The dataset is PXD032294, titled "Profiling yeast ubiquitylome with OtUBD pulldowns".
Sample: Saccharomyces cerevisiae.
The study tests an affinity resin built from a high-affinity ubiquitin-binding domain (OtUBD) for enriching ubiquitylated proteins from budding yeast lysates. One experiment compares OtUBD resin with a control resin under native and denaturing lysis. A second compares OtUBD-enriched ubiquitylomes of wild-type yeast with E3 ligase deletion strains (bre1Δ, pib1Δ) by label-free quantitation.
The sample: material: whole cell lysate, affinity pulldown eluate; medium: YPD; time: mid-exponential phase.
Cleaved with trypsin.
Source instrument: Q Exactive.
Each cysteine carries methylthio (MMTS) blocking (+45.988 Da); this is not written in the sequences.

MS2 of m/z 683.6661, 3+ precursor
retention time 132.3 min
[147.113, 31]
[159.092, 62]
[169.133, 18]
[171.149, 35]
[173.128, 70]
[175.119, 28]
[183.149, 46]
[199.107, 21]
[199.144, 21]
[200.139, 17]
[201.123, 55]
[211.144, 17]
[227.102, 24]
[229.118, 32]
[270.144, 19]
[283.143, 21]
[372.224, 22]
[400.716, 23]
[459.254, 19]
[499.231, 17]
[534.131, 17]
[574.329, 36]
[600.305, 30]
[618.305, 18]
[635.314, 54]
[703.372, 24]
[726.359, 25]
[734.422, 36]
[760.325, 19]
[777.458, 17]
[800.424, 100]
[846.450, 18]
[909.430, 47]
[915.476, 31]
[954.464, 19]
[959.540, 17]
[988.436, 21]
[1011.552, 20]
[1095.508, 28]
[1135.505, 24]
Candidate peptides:
1) THM[Oxidation]IINVEWGSFDNELK (prob. 0.90)
Formula: C91H137N23O29S
Bond coverage: 6 of 16
Taxon: Saccharomyces cerevisiae
Assignments:
[147.113, 31] [y1]
[159.092, 62] [imm. W]
[169.133, 18] [?]
[171.149, 35] [?]
[173.128, 70] [?]
[175.119, 28] [?]
[183.149, 46] [?]
[199.107, 21] [?]
[199.144, 21] [?]
[200.139, 17] [?]
[201.123, 55] [?]
[211.144, 17] [?]
[227.102, 24] [?]
[229.118, 32] [?]
[270.144, 19] [?]
[283.143, 21] [?]
[372.224, 22] [?]
[400.716, 23] [?]
[459.254, 19] [?]
[499.231, 17] [b4]
[534.131, 17] [?]
[574.329, 36] [?]
[600.305, 30] [y5-18]
[618.305, 18] [y5]
[635.314, 54] [?]
[703.372, 24] [?]
[726.359, 25] [b6]
[734.422, 36] [?]
[760.325, 19] [?]
[777.458, 17] [?]
[800.424, 100] [?]
[846.450, 18] [?]
[909.430, 47] [y8]
[915.476, 31] [?]
[954.464, 19] [b8]
[959.540, 17] [?]
[988.436, 21] [?]
[1011.552, 20] [?]
[1095.508, 28] [y9]
[1135.505, 24] [?]